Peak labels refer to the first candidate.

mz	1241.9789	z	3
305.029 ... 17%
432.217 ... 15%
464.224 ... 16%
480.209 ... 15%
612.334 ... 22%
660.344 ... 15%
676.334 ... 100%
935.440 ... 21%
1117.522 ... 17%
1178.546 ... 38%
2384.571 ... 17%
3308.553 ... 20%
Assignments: 480.209 (y4) | 612.334 (y6-CH4SO) | 676.334 (y6) | 935.440 (y9) | 1178.546 (y12)
Candidate peptides:
1. ASIYTTISNSVAIVTDGTAILGLGNIGSVAGMPVM(ox)EGK	0.55

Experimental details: Sample origin: Bacillus subtilis subsp. subtilis str. 168. Conditions of this sample: strain: 168. Proteins were cut into peptides with trypsin. MS used: Q Exactive.